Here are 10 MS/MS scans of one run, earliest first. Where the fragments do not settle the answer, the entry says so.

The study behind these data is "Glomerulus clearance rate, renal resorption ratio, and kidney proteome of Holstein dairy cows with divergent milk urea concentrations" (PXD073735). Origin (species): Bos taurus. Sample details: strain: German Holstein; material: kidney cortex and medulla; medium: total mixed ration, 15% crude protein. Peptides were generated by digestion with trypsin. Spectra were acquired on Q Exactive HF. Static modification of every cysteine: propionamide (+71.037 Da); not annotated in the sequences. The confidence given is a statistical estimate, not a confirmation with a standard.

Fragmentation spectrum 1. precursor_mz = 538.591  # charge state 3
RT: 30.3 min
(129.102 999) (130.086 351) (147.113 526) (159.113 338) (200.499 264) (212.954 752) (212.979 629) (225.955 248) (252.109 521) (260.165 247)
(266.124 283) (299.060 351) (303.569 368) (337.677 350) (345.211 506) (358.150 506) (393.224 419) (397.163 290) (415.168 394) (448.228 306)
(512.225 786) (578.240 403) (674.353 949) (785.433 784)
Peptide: HNFYH(ox)NPELTPTK
ID confidence: possible
Measured neutral mass: 1612.751 Da
Explained peaks:
(129.102 999)[y1-H2O+] (130.086 351)[y1-NH3+] (147.113 526)[y1+] (159.113 338)[unassigned] (200.499 264)[unassigned] (212.954 752)[unassigned] (212.979 629)[unassigned] (225.955 248)[unassigned] (252.109 521)[b2+] (260.165 247)[unassigned]
(266.124 283)[unassigned] (299.060 351)[unassigned] (303.569 368)[unassigned] (337.677 350)[unassigned] (345.211 506)[y3+] (358.150 506)[b5++] (393.224 419)[y7++] (397.163 290)[unassigned] (415.168 394)[b6++] (448.228 306)[unassigned]
(512.225 786)[unassigned] (578.240 403)[unassigned] (674.353 949)[unassigned] (785.433 784)[y7+]

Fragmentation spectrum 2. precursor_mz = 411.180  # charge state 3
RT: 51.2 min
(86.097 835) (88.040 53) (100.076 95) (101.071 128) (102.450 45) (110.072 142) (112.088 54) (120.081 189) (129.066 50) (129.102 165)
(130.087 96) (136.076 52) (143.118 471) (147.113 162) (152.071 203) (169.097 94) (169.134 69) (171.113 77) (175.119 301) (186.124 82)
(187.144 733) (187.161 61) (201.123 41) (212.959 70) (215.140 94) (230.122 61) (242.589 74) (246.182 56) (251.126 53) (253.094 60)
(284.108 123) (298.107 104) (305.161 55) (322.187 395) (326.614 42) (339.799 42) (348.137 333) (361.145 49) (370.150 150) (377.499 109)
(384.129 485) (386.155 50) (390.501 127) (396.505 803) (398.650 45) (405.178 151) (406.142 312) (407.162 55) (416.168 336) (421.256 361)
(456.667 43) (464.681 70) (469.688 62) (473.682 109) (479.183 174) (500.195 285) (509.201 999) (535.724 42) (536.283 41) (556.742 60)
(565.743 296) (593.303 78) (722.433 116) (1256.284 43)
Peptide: TLADAEGDVFR and a calcium ion in place of two protons (+37.947 Da), position not fixed by the fragments
ID confidence: probable
Measured neutral mass: 1230.518 Da
Explained peaks:
(86.097 835)[L/I immonium] (88.040 53)[D immonium] (100.076 95)[unassigned] (101.071 128)[unassigned] (102.450 45)[unassigned] (110.072 142)[unassigned] (112.088 54)[R-NH3 immonium] (120.081 189)[F immonium] (129.066 50)[unassigned] (129.102 165)[unassigned]
(130.087 96)[unassigned] (136.076 52)[unassigned] (143.118 471)[unassigned] (147.113 162)[unassigned] (152.071 203)[unassigned] (169.097 94)[unassigned] (169.134 69)[unassigned] (171.113 77)[unassigned] (175.119 301)[y1+] (186.124 82)[unassigned]
(187.144 733)[a2+] (187.161 61)[unassigned] (201.123 41)[unassigned] (212.959 70)[unassigned] (215.140 94)[b2+] (230.122 61)[unassigned] (242.589 74)[unassigned] (246.182 56)[unassigned] (251.126 53)[unassigned] (253.094 60)[unassigned]
(284.108 123)[unassigned] (298.107 104)[unassigned] (305.161 55)[y2-NH3+] (322.187 395)[y2+] (326.614 42)[unassigned] (339.799 42)[unassigned] (348.137 333)[unassigned] (361.145 49)[unassigned] (370.150 150)[unassigned] (377.499 109)[y10+++]
(384.129 485)[unassigned] (386.155 50)[unassigned] (390.501 127)[unassigned] (396.505 803)[unassigned] (398.650 45)[unassigned] (405.178 151)[p-H2O+++] (406.142 312)[unassigned] (407.162 55)[y7-H2O++] (416.168 336)[y7++] (421.256 361)[y3+]
(456.667 43)[unassigned] (464.681 70)[y8-H2O++] (469.688 62)[unassigned] (473.682 109)[y8++] (479.183 174)[unassigned] (500.195 285)[y9-H2O++] (509.201 999)[y9++] (535.724 42)[unassigned] (536.283 41)[y4+] (556.742 60)[y10-H2O++]
(565.743 296)[y10++] (593.303 78)[y5+] (722.433 116)[unassigned] (1256.284 43)[unassigned]

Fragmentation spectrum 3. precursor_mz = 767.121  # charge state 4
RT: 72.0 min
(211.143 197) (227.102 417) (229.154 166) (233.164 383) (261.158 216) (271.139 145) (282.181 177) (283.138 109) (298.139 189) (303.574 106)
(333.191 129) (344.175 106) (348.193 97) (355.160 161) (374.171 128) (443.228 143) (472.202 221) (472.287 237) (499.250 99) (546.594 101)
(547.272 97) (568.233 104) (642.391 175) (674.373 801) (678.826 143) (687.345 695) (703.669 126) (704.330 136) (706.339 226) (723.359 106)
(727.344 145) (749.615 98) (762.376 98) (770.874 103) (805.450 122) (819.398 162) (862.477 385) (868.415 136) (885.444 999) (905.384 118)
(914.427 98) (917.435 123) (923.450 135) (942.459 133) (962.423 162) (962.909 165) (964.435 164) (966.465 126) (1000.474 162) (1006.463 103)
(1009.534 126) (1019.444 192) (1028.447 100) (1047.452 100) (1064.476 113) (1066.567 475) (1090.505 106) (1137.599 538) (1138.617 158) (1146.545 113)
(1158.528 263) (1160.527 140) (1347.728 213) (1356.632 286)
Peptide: APEFSIFVLHACAHNPTGTDPTPEQWK at M+1
ID confidence: probable
Calculated mass: 3063.4549 Da
Measured neutral mass: 3064.455 Da (M+1 peak)
Explained peaks:
(211.143 197)[unassigned] (227.102 417)[unassigned] (229.154 166)[unassigned] (233.164 383)[unassigned] (261.158 216)[unassigned] (271.139 145)[unassigned] (282.181 177)[unassigned] (283.138 109)[unassigned] (298.139 189)[b3+] (303.574 106)[unassigned]
(333.191 129)[y2+] (344.175 106)[y5++] (348.193 97)[internal-FSI] (355.160 161)[internal-PEQ] (374.171 128)[internal-PEF] (443.228 143)[y7++] (472.202 221)[internal-PTGTD] (472.287 237)[unassigned] (499.250 99)[unassigned] (546.594 101)[unassigned]
(547.272 97)[unassigned] (568.233 104)[unassigned] (642.391 175)[unassigned] (674.373 801)[unassigned] (678.826 143)[y12++] (687.345 695)[y5+] (703.669 126)[unassigned] (704.330 136)[unassigned] (706.339 226)[unassigned] (723.359 106)[unassigned]
(727.344 145)[b20+++] (749.615 98)[unassigned] (762.376 98)[p-H2O++++] (770.874 103)[unassigned] (805.450 122)[unassigned] (819.398 162)[unassigned] (862.477 385)[unassigned] (868.415 136)[y7-NH3+] (885.444 999)[y7+] (905.384 118)[unassigned]
(914.427 98)[unassigned] (917.435 123)[unassigned] (923.450 135)[unassigned] (942.459 133)[unassigned] (962.423 162)[y17++] (962.909 165)[unassigned] (964.435 164)[unassigned] (966.465 126)[unassigned] (1000.474 162)[y8+] (1006.463 103)[unassigned]
(1009.534 126)[unassigned] (1019.444 192)[unassigned] (1028.447 100)[unassigned] (1047.452 100)[unassigned] (1064.476 113)[unassigned] (1066.567 475)[unassigned] (1090.505 106)[b20++] (1137.599 538)[unassigned] (1138.617 158)[unassigned] (1146.545 113)[unassigned]
(1158.528 263)[y10+] (1160.527 140)[unassigned] (1347.728 213)[unassigned] (1356.632 286)[y12+]

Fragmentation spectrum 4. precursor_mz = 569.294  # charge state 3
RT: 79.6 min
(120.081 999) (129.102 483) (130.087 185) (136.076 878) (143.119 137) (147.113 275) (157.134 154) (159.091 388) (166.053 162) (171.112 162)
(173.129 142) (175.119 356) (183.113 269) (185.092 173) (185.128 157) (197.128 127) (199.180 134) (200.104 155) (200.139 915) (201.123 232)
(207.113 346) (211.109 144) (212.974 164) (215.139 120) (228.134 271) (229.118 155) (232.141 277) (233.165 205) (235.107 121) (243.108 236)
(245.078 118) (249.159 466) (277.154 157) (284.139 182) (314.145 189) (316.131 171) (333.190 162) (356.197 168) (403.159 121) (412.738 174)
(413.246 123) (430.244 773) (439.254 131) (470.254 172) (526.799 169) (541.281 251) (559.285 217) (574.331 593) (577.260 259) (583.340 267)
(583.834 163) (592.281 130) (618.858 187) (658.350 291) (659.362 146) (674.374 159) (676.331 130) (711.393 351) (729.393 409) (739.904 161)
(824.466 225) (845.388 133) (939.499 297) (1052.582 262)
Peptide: YLWESPSLAVEPWK at M+1
ID confidence: confident
Calculated mass: 1703.8559 Da
Measured neutral mass: 1704.860 Da (M+1 peak)
Explained peaks:
(120.081 999)[unassigned] (129.102 483)[y1-H2O+] (130.087 185)[y1-NH3+] (136.076 878)[Y immonium] (143.119 137)[unassigned] (147.113 275)[y1+] (157.134 154)[unassigned] (159.091 388)[W immonium] (166.053 162)[unassigned] (171.112 162)[unassigned]
(173.129 142)[unassigned] (175.119 356)[unassigned] (183.113 269)[unassigned] (185.092 173)[unassigned] (185.128 157)[unassigned] (197.128 127)[unassigned] (199.180 134)[unassigned] (200.104 155)[unassigned] (200.139 915)[unassigned] (201.123 232)[unassigned]
(207.113 346)[y3-NH3++] (211.109 144)[unassigned] (212.974 164)[unassigned] (215.139 120)[unassigned] (228.134 271)[unassigned] (229.118 155)[unassigned] (232.141 277)[unassigned] (233.165 205)[unassigned] (235.107 121)[unassigned] (243.108 236)[unassigned]
(245.078 118)[unassigned] (249.159 466)[a2+] (277.154 157)[b2+] (284.139 182)[unassigned] (314.145 189)[unassigned] (316.131 171)[unassigned] (333.190 162)[y2+] (356.197 168)[y6-H2O++] (403.159 121)[internal-WES] (412.738 174)[y7-H2O++]
(413.246 123)[unassigned] (430.244 773)[y3+] (439.254 131)[unassigned] (470.254 172)[unassigned] (526.799 169)[unassigned] (541.281 251)[y4-H2O+] (559.285 217)[y4+] (574.331 593)[unassigned] (577.260 259)[unassigned] (583.340 267)[unassigned]
(583.834 163)[unassigned] (592.281 130)[b4+] (618.858 187)[unassigned] (658.350 291)[y5+] (659.362 146)[unassigned] (674.374 159)[unassigned] (676.331 130)[unassigned] (711.393 351)[unassigned] (729.393 409)[y6+] (739.904 161)[unassigned]
(824.466 225)[y7-H2O+] (845.388 133)[b7-H2O+] (939.499 297)[unassigned] (1052.582 262)[unassigned]

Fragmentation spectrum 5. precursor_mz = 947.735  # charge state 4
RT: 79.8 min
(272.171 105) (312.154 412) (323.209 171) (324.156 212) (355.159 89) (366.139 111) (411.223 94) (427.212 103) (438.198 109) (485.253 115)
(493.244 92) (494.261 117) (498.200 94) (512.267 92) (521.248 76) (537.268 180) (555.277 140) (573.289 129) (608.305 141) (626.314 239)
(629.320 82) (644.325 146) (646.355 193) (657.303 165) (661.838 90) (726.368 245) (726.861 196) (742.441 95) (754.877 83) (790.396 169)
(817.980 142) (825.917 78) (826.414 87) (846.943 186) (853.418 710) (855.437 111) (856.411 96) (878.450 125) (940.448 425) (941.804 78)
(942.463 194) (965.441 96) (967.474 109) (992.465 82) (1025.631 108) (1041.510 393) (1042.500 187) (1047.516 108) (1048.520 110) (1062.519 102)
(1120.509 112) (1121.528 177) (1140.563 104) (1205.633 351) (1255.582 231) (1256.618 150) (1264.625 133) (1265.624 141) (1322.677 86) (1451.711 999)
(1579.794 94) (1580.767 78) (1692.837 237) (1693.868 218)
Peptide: EAATTVAPPEPPKPPPQEQWAIPVDVTSPVGDFYR at M+1
ID confidence: probable
Calculated mass: 3785.8941 Da
Measured neutral mass: 3786.911 Da (M+1 peak)
Explained peaks:
(272.171 105)[unassigned] (312.154 412)[internal-PVD] (323.209 171)[internal-PPK] (324.156 212)[internal-PPE] (355.159 89)[b4-H2O+] (366.139 111)[unassigned] (411.223 94)[internal-PVDV] (427.212 103)[y7++] (438.198 109)[unassigned] (485.253 115)[y3+]
(493.244 92)[unassigned] (494.261 117)[unassigned] (498.200 94)[unassigned] (512.267 92)[internal-PVDVT] (521.248 76)[y9++] (537.268 180)[unassigned] (555.277 140)[b6-H2O+] (573.289 129)[b6+] (608.305 141)[unassigned] (626.314 239)[b7-H2O+]
(629.320 82)[unassigned] (644.325 146)[b7+] (646.355 193)[internal-PPEPPK] (657.303 165)[y5+] (661.838 90)[unassigned] (726.368 245)[y13++] (726.861 196)[unassigned] (742.441 95)[unassigned] (754.877 83)[unassigned] (790.396 169)[unassigned]
(817.980 142)[unassigned] (825.917 78)[unassigned] (826.414 87)[unassigned] (846.943 186)[unassigned] (853.418 710)[y7+] (855.437 111)[unassigned] (856.411 96)[unassigned] (878.450 125)[unassigned] (940.448 425)[y8+] (941.804 78)[unassigned]
(942.463 194)[unassigned] (965.441 96)[unassigned] (967.474 109)[b10+] (992.465 82)[unassigned] (1025.631 108)[unassigned] (1041.510 393)[y9+] (1042.500 187)[unassigned] (1047.516 108)[unassigned] (1048.520 110)[y28+++] (1062.519 102)[unassigned]
(1120.509 112)[unassigned] (1121.528 177)[unassigned] (1140.563 104)[y10+] (1205.633 351)[unassigned] (1255.582 231)[y11+] (1256.618 150)[unassigned] (1264.625 133)[unassigned] (1265.624 141)[unassigned] (1322.677 86)[unassigned] (1451.711 999)[y13+]
(1579.794 94)[unassigned] (1580.767 78)[unassigned] (1692.837 237)[unassigned] (1693.868 218)[unassigned]

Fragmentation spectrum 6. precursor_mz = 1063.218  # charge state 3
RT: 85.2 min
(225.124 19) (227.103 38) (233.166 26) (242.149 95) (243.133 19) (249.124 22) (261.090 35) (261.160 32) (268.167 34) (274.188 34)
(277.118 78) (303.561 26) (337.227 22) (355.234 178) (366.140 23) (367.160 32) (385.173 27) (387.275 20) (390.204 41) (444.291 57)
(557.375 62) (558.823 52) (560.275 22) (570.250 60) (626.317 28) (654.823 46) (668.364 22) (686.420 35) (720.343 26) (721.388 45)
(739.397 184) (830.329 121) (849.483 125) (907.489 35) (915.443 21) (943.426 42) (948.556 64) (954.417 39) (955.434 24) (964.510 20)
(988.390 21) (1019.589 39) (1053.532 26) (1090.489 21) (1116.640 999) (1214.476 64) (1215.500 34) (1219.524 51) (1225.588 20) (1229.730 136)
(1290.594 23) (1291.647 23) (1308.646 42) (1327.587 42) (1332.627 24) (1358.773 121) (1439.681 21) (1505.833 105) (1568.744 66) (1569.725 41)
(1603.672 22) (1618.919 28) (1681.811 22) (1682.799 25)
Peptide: QLLPESAPAGSQEMELFELPAVYEIGIVR at M+1
ID confidence: probable
Calculated mass: 3185.6319 Da
Measured neutral mass: 3186.632 Da (M+1 peak)
Explained peaks:
(225.124 19)[b2-NH3+] (227.103 38)[internal-PE] (233.166 26)[internal-LF-CO] (242.149 95)[b2+] (243.133 19)[internal-EL] (249.124 22)[internal-FE-CO] (261.090 35)[internal-EM] (261.160 32)[internal-LF] (268.167 34)[internal-PAV] (274.188 34)[y2+]
(277.118 78)[internal-FE] (303.561 26)[unassigned] (337.227 22)[b3-H2O+] (355.234 178)[b3+] (366.140 23)[unassigned] (367.160 32)[unassigned] (385.173 27)[internal-PESA] (387.275 20)[y3+] (390.204 41)[internal-ELF] (444.291 57)[y4+]
(557.375 62)[y5+] (558.823 52)[y10++] (560.275 22)[internal-PAVYE] (570.250 60)[internal-PAGSQE] (626.317 28)[unassigned] (654.823 46)[unassigned] (668.364 22)[b6+] (686.420 35)[y6+] (720.343 26)[unassigned] (721.388 45)[b7-H2O+]
(739.397 184)[b7+] (830.329 121)[unassigned] (849.483 125)[y7+] (907.489 35)[b9+] (915.443 21)[unassigned] (943.426 42)[unassigned] (948.556 64)[y8+] (954.417 39)[unassigned] (955.434 24)[unassigned] (964.510 20)[b10+]
(988.390 21)[unassigned] (1019.589 39)[y9+] (1053.532 26)[unassigned] (1090.489 21)[unassigned] (1116.640 999)[y10+] (1214.476 64)[unassigned] (1215.500 34)[unassigned] (1219.524 51)[unassigned] (1225.588 20)[unassigned] (1229.730 136)[y11+]
(1290.594 23)[unassigned] (1291.647 23)[unassigned] (1308.646 42)[b13+] (1327.587 42)[unassigned] (1332.627 24)[unassigned] (1358.773 121)[y12+] (1439.681 21)[b14+] (1505.833 105)[y13+] (1568.744 66)[b15+] (1569.725 41)[unassigned]
(1603.672 22)[unassigned] (1618.919 28)[y14+] (1681.811 22)[b16+] (1682.799 25)[unassigned]

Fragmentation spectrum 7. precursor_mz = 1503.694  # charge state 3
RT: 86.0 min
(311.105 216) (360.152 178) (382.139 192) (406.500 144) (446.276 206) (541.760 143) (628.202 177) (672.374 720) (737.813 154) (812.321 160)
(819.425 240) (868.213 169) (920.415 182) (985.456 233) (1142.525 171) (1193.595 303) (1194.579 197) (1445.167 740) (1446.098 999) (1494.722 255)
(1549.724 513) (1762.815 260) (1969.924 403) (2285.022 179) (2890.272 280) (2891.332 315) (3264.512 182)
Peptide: YM(ox)ADMIAGNGYTTIVPDFFVGQEPWHPSGDWSTFPEWLK at M+3
ID confidence: likely
Alternative assignments: YM(ox)ADMIAGN(deam)GYTTIVPDFFVGQEPWHPSGDWSTFPEWLK at M+2, unlikely
The extra dalton could be deamidation or an isotope peak.
Measured neutral mass: 4508.060 Da (M+3 peak)
Explained peaks (first sequence):
(311.105 216)[b2+] (360.152 178)[internal-PDF] (382.139 192)[b3+] (406.500 144)[unassigned] (446.276 206)[y3+] (541.760 143)[unassigned] (628.202 177)[b5+] (672.374 720)[y5+] (737.813 154)[unassigned] (812.321 160)[b7+]
(819.425 240)[y6+] (868.213 169)[unassigned] (920.415 182)[unassigned] (985.456 233)[y16++] (1142.525 171)[y19++] (1193.595 303)[y9+] (1194.579 197)[unassigned] (1445.167 740)[y24++] (1446.098 999)[unassigned] (1494.722 255)[y25++]
(1549.724 513)[y13+] (1762.815 260)[unassigned] (1969.924 403)[y16+] (2285.022 179)[unassigned] (2890.272 280)[unassigned] (2891.332 315)[unassigned] (3264.512 182)[unassigned]

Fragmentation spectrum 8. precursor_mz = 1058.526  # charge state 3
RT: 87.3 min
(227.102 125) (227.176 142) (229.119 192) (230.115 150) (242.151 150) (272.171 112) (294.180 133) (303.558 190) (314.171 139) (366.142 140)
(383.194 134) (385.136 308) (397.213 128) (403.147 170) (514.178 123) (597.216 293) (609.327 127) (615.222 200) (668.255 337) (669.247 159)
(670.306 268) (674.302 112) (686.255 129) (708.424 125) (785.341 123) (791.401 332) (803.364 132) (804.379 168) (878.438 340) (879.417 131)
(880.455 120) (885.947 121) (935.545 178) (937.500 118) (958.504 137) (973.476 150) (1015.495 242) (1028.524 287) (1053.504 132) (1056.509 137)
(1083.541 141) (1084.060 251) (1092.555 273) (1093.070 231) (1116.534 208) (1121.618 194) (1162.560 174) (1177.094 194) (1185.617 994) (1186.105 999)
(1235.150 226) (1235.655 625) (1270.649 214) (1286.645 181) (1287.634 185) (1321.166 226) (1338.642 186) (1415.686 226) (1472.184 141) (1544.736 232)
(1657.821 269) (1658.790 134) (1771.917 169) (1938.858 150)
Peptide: ETGDETAVWQALTLLEEGLTHSPSNAQFK at M+1
ID confidence: confident
Calculated mass: 3171.5360 Da
Measured neutral mass: 3172.556 Da (M+1 peak)
Explained peaks:
(227.102 125)[unassigned] (227.176 142)[internal-LL] (229.119 192)[unassigned] (230.115 150)[unassigned] (242.151 150)[unassigned] (272.171 112)[unassigned] (294.180 133)[y2+] (303.558 190)[unassigned] (314.171 139)[unassigned] (366.142 140)[unassigned]
(383.194 134)[unassigned] (385.136 308)[b4-H2O+] (397.213 128)[unassigned] (403.147 170)[b4+] (514.178 123)[b5-H2O+] (597.216 293)[unassigned] (609.327 127)[unassigned] (615.222 200)[b6-H2O+] (668.255 337)[unassigned] (669.247 159)[unassigned]
(670.306 268)[unassigned] (674.302 112)[unassigned] (686.255 129)[b7-H2O+] (708.424 125)[unassigned] (785.341 123)[b8-H2O+] (791.401 332)[y7+] (803.364 132)[unassigned] (804.379 168)[unassigned] (878.438 340)[y8+] (879.417 131)[unassigned]
(880.455 120)[unassigned] (885.947 121)[y16++] (935.545 178)[unassigned] (937.500 118)[unassigned] (958.504 137)[unassigned] (973.476 150)[unassigned] (1015.495 242)[y9+] (1028.524 287)[y19++] (1053.504 132)[unassigned] (1056.509 137)[unassigned]
(1083.541 141)[unassigned] (1084.060 251)[y20-NH3++] (1092.555 273)[y20++] (1093.070 231)[unassigned] (1116.534 208)[y10+] (1121.618 194)[unassigned] (1162.560 174)[unassigned] (1177.094 194)[y21-NH3++] (1185.617 994)[y21++] (1186.105 999)[unassigned]
(1235.150 226)[y22++] (1235.655 625)[y22++ isotope] (1270.649 214)[y23++] (1286.645 181)[y12+] (1287.634 185)[unassigned] (1321.166 226)[y24++] (1338.642 186)[unassigned] (1415.686 226)[y13+] (1472.184 141)[unassigned] (1544.736 232)[y14+]
(1657.821 269)[y15+] (1658.790 134)[unassigned] (1771.917 169)[unassigned] (1938.858 150)[unassigned]

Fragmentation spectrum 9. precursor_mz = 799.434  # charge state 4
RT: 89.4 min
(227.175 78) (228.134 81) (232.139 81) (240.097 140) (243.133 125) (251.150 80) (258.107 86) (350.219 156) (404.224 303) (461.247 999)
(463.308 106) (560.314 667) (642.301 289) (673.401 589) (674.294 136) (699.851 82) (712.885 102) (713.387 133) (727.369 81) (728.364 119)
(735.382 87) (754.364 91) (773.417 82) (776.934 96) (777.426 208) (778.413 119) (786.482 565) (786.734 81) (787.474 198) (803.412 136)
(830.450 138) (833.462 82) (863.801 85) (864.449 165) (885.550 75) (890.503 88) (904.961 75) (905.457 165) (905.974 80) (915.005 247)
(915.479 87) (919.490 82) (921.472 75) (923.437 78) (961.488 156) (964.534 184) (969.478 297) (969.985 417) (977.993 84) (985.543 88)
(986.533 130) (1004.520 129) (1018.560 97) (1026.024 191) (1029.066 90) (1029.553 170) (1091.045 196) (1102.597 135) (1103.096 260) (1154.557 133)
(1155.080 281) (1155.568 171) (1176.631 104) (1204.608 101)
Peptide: VPGPVQQALQSAEM(ox)KLDEIEQVILVGGATR at M+2
ID confidence: probable
Calculated mass: 3191.6860 Da
Measured neutral mass: 3193.707 Da (M+2 peak)
Explained peaks:
(227.175 78)[unassigned] (228.134 81)[unassigned] (232.139 81)[unassigned] (240.097 140)[unassigned] (243.133 125)[unassigned] (251.150 80)[unassigned] (258.107 86)[unassigned] (350.219 156)[unassigned] (404.224 303)[y4+] (461.247 999)[y5+]
(463.308 106)[unassigned] (560.314 667)[y6+] (642.301 289)[unassigned] (673.401 589)[y7+] (674.294 136)[unassigned] (699.851 82)[unassigned] (712.885 102)[unassigned] (713.387 133)[unassigned] (727.369 81)[unassigned] (728.364 119)[unassigned]
(735.382 87)[unassigned] (754.364 91)[unassigned] (773.417 82)[unassigned] (776.934 96)[unassigned] (777.426 208)[b8+] (778.413 119)[unassigned] (786.482 565)[y8+] (786.734 81)[unassigned] (787.474 198)[unassigned] (803.412 136)[unassigned]
(830.450 138)[unassigned] (833.462 82)[unassigned] (863.801 85)[unassigned] (864.449 165)[unassigned] (885.550 75)[y9+] (890.503 88)[b9+] (904.961 75)[b17++] (905.457 165)[b17++ isotope] (905.974 80)[unassigned] (915.005 247)[unassigned]
(915.479 87)[unassigned] (919.490 82)[unassigned] (921.472 75)[unassigned] (923.437 78)[unassigned] (961.488 156)[unassigned] (964.534 184)[unassigned] (969.478 297)[b18++] (969.985 417)[b18++ isotope] (977.993 84)[unassigned] (985.543 88)[unassigned]
(986.533 130)[unassigned] (1004.520 129)[unassigned] (1018.560 97)[b10+] (1026.024 191)[b19++] (1029.066 90)[unassigned] (1029.553 170)[unassigned] (1091.045 196)[unassigned] (1102.597 135)[unassigned] (1103.096 260)[unassigned] (1154.557 133)[b21++]
(1155.080 281)[unassigned] (1155.568 171)[unassigned] (1176.631 104)[b12+] (1204.608 101)[unassigned]

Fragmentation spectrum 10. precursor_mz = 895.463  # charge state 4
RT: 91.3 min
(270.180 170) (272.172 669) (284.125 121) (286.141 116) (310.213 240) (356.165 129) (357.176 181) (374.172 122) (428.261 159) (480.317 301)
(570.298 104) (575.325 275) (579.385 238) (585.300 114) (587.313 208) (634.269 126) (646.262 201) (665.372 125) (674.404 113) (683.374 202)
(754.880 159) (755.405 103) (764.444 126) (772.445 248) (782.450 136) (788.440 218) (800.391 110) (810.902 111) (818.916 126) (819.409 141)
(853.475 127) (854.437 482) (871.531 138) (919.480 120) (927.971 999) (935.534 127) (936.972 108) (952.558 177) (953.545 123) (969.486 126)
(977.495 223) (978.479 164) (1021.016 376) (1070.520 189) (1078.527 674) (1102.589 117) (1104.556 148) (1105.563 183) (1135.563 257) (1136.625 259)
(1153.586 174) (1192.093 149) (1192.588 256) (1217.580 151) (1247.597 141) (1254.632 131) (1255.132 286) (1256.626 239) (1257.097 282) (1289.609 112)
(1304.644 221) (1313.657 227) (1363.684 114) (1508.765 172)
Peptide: ELMPLVVAVLEN(deam)LDSVFAQDQEHQVELELLR at M+1
ID confidence: probable
Alternative assignments: ELMPLVVAVLENLDSVFAQDQEHQVELELLR at M+2, unlikely
The extra dalton could be deamidation or an isotope peak.
Calculated mass: 3576.8386 Da
Measured neutral mass: 3577.823 Da (M+1 peak)
Explained peaks (first sequence):
(270.180 170)[internal-VVA] (272.172 669)[unassigned] (284.125 121)[unassigned] (286.141 116)[unassigned] (310.213 240)[internal-PLV] (356.165 129)[b3-H2O+] (357.176 181)[internal-QVE] (374.172 122)[b3+] (428.261 159)[unassigned] (480.317 301)[internal-PLVVA]
(570.298 104)[unassigned] (575.325 275)[unassigned] (579.385 238)[internal-PLVVAV] (585.300 114)[unassigned] (587.313 208)[unassigned] (634.269 126)[unassigned] (646.262 201)[unassigned] (665.372 125)[b6-H2O+] (674.404 113)[unassigned] (683.374 202)[b6+]
(754.880 159)[y12++] (755.405 103)[unassigned] (764.444 126)[b7-H2O+] (772.445 248)[y6+] (782.450 136)[b7+] (788.440 218)[unassigned] (800.391 110)[unassigned] (810.902 111)[unassigned] (818.916 126)[y13++] (819.409 141)[unassigned]
(853.475 127)[b8+] (854.437 482)[y14++] (871.531 138)[y7+] (919.480 120)[unassigned] (927.971 999)[y15++] (935.534 127)[unassigned] (936.972 108)[unassigned] (952.558 177)[b9+] (953.545 123)[unassigned] (969.486 126)[unassigned]
(977.495 223)[y16++] (978.479 164)[unassigned] (1021.016 376)[y17++] (1070.520 189)[unassigned] (1078.527 674)[y18++] (1102.589 117)[unassigned] (1104.556 148)[unassigned] (1105.563 183)[unassigned] (1135.563 257)[unassigned] (1136.625 259)[y9+]
(1153.586 174)[unassigned] (1192.093 149)[unassigned] (1192.588 256)[y20++] (1217.580 151)[unassigned] (1247.597 141)[unassigned] (1254.632 131)[unassigned] (1255.132 286)[unassigned] (1256.626 239)[unassigned] (1257.097 282)[y21++] (1289.609 112)[unassigned]
(1304.644 221)[y22-H2O++] (1313.657 227)[y22++] (1363.684 114)[unassigned] (1508.765 172)[y12+]